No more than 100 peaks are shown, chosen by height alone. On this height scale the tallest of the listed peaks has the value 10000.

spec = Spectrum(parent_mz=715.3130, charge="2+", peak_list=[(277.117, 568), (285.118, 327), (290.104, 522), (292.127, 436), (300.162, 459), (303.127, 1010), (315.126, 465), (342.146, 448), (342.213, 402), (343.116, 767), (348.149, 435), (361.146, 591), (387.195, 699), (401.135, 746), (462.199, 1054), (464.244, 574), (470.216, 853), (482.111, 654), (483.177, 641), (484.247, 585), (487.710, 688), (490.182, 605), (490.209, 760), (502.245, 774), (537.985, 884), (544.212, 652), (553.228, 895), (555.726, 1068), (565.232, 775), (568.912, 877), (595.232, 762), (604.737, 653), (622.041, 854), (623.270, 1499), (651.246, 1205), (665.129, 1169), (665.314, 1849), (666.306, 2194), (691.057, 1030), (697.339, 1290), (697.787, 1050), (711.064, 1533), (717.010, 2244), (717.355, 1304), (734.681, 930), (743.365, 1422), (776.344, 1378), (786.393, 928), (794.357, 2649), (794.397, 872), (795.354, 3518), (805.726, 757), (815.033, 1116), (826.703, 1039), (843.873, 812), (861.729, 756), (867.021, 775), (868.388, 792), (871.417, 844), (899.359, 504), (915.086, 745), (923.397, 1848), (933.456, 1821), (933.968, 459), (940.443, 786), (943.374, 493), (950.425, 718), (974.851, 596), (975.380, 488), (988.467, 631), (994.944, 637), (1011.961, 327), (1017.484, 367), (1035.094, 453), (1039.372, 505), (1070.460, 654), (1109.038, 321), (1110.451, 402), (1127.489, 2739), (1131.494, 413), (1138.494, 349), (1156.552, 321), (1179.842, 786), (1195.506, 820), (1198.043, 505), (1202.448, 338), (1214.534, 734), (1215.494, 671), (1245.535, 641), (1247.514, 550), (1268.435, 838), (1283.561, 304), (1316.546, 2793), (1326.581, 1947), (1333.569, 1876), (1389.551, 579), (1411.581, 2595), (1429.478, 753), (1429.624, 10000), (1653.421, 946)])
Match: TNSGFEESDSGATK - 90%
Mods: none | Molecular formula: C57H88N16O27 | Theoretical neutral mass: 1428.6005 Da | Mass error: +7.7 ppm | Bonds covered: 6 of 13 | From protein: Serine/threonine-protein phosphatase 6 regulatory ankyrin repeat subunit B (ANKRD44, Q8N8A2) | Residues: 555-568 | Taxon: Homo sapiens | Measured neutral mass: 1428.611 Da | Residues the ladder does not order: T1-N2, S8-K14
Annotation: y11 (1127.489); y8 (794.357); y7 (665.314); y9 (923.397); y8-H2O (776.344); y11-NH3++ (555.726); y9++ (462.199); b3 (303.127); y12 (1214.534); y10 (1070.460); b4-H2O (342.146); y11-NH3 (1110.451); b3-H2O (285.118)

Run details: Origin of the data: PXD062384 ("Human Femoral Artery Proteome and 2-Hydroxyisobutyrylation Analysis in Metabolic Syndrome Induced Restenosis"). This sample is of Homo sapiens origin. Proteins were digested with trypsin. Instrument for these spectra: timsTOF Pro. The peak lists were processed by MaxQuant, which moves fragments of known charge to their 1+ m/z.